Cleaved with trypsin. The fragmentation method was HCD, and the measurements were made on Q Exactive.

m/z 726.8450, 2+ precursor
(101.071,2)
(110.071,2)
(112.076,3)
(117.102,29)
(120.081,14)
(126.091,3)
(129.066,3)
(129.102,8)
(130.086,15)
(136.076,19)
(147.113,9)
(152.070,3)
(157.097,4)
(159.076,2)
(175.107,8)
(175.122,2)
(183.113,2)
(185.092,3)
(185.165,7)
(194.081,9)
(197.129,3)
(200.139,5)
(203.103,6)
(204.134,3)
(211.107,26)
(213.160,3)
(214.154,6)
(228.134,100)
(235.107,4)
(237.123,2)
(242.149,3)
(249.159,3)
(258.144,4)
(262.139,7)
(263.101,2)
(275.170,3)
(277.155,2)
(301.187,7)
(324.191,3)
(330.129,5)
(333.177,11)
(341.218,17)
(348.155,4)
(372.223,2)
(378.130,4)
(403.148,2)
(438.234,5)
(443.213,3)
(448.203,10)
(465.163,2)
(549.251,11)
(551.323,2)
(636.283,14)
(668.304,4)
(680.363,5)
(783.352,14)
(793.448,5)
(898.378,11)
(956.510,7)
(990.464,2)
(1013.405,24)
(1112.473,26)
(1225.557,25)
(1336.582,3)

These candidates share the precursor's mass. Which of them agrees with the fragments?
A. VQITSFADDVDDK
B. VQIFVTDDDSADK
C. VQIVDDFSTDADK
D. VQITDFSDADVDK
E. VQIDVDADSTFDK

C, VQIVDDFSTDADK. Matched b and y ions by option: 6 for A, 7 for B, 13 for C, 6 for D and 8 for E.

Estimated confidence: 0.99
Peak assignments: 101.071 [imm(Q)], 120.081 [imm(F)], 129.102 [y1-H2O], 130.086 [y1-NH3], 147.113 [y1], 185.165 [internal IV-CO], 200.139 [a2], 211.107 [b2-NH3], 213.160 [internal IV], 214.154 [internal QI-CO], 228.134 [b2], 235.107 [internal FS], 242.149 [internal QI], 262.139 [y2], 263.101 [internal DF], 324.191 [b3-NH3], 330.129 [internal VDD], 333.177 [y3], 341.218 [b3], 378.130 [internal DDF], 403.148 [internal TDAD], 443.213 [internal IVDD], 448.203 [y4], 465.163 [internal DDFS], 549.251 [y5], 636.283 [y6], 668.304 [y12-H2O++], 783.352 [y7], 898.378 [y8], 1013.405 [y9], 1112.473 [y10], 1225.557 [y11], 1336.582 [y12-NH3]